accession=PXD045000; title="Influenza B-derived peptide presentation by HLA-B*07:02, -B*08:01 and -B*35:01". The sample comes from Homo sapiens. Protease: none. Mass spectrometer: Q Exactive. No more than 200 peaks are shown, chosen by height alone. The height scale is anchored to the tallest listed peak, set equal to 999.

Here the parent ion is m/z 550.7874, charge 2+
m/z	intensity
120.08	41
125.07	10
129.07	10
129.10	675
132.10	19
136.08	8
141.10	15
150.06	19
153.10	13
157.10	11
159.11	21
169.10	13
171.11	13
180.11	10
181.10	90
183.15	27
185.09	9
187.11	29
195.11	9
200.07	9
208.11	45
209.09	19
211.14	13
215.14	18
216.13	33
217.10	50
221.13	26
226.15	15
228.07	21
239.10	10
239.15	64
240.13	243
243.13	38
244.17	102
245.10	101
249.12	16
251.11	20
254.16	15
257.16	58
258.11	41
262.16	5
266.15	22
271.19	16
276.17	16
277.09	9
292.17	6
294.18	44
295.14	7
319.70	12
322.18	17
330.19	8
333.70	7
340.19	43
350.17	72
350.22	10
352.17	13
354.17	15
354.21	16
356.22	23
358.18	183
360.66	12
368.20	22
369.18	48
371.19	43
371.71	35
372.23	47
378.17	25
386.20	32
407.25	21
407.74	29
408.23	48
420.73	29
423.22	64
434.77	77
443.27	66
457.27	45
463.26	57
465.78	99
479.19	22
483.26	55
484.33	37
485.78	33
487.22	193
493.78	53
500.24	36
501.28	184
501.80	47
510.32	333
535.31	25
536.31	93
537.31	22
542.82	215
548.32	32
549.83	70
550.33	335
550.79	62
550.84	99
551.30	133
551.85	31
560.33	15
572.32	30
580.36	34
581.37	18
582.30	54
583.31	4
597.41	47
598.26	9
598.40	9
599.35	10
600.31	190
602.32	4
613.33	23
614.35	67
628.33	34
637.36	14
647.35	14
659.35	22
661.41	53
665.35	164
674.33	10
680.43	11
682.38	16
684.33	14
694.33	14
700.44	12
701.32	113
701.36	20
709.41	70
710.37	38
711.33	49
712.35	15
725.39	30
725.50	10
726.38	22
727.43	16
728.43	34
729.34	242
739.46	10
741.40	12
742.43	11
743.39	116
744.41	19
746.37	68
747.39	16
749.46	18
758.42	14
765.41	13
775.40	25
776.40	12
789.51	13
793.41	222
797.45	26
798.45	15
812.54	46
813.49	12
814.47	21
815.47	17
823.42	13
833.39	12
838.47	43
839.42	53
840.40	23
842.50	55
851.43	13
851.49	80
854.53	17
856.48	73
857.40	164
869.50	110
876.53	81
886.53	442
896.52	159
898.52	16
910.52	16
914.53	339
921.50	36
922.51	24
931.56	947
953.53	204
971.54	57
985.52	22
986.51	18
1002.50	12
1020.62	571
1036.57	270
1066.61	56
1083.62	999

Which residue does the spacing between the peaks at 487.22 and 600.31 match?
The difference is 113.09, which corresponds to leucine or isoleucine (L/I), residue mass 113.08.

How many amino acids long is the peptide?
It has 9 residues.

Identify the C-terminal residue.
Residue: proline (P).

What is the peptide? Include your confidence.
M[Oxidation]PIEIEQKP
P(correct): 99%

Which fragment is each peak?
y_2 (244.17); y_3 (372.23); y_5 (614.35); y_6 (743.39); y_7 (856.48); y_8 (953.53); b_2 (245.10); b_3 (358.18); b_4 (487.22); b_5 (600.31); b_6 (729.34); b_7 (857.40); y_2-18 (226.15); y_3-18 (354.21); y_4-18 (483.26); y_6-18 (725.39); y_6-17 (726.38); y_7-18 (838.47); b_2-64 (181.10); b_3-64 (294.18); b_4-64 (423.22); b_5-64 (536.31); b_6-64 (665.35); b_6-18 (711.33); b_7-64 (793.41); a_2 (217.10); a_3 (330.19); a_6 (701.36)

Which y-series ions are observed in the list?
y2, y3, y5, y6, y7 and y8.

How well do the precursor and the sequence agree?
The m/z calculates to 550.7864, so the error is +1.7 ppm.

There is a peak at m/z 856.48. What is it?
Peak at m/z 856.48, assigned y_7: the last 7 residues (IEIEQKP), charge 1+.